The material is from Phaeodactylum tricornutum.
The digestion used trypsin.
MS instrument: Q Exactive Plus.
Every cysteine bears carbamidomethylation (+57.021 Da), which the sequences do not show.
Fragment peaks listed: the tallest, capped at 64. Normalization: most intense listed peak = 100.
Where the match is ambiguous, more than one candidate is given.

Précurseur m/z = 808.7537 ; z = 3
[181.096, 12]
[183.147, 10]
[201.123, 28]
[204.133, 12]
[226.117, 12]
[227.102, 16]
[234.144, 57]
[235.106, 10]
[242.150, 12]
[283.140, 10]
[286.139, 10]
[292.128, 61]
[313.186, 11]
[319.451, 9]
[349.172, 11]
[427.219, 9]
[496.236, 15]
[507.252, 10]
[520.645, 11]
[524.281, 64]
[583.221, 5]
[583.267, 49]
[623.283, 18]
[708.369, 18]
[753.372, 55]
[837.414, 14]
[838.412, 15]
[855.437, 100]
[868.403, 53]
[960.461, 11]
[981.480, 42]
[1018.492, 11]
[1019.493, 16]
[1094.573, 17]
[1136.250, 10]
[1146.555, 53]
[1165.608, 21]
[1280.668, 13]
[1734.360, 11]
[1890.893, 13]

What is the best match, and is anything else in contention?
NPQLAPSFYQLALLDGLSFDSK [0.99]

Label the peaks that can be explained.
201.12: int. LS, 226.12: int. PQ, 234.14: y2, 235.11: int. SF, 242.15: int. QL, 283.14: y5-H2O^2, 286.14: int. LDG, 292.13: int. YQ, 313.19: int. QLA, 349.17: y3, 496.24: y4, 507.25: b5-NH3, 524.28: b5, 583.27: y5, 623.28: int. PSFYQ, 708.37: b7, 753.37: y7, 837.41: b8-H2O, 838.41: b8-NH3, 855.44: b8, 868.40: y8, 981.48: y9, 1018.49: b9, 1094.57: y10, 1146.56: b10, 1165.61: y11

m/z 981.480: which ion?
The peak at m/z 981.480 is the ion y9, which here means the last 9 residues (LDGLSFDSK), charge 1+.